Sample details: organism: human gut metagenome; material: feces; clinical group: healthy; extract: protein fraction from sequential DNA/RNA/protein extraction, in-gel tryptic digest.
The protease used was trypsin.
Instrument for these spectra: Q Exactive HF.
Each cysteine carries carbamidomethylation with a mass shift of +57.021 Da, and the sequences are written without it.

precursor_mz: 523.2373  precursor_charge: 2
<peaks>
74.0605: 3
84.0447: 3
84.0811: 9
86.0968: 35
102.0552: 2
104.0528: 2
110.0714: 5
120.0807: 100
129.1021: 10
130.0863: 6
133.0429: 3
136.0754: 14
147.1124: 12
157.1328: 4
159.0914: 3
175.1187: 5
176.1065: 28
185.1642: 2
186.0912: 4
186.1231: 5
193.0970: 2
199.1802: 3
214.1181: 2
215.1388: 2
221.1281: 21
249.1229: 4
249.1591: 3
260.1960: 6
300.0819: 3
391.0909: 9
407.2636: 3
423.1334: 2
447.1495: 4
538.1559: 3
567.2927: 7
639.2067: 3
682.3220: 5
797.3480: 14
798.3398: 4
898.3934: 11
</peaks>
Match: FTDDCFIK (confidence 0.99)
Modifications: only the fixed ones | Theoretical neutral mass: 1044.4586 Da | Error: +1.4 ppm | Explained intensity: 72% | Backbone bonds with an ion: 7 of 7 | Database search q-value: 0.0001 | Observed mass: 1044.460 Da | Stretches of unproven order: none
Peak identities: 74.0605: Imm-T, 84.0811: Imm-K-NH3, 86.0968: Imm-L/I, 120.0807: Imm-F, 129.1021: y1-H2O, 130.0863: y1-NH3, 133.0429: Imm-C(cam), 147.1124: y1, 221.1281: a2, 249.1229: b2, 260.1960: y2, 391.0909: int DDC, 407.2636: y3, 423.1334: int DCF, 538.1559: int DDCF, 567.2927: y4, 639.2067: b5, 682.3220: y5, 797.3480: y6, 898.3934: y7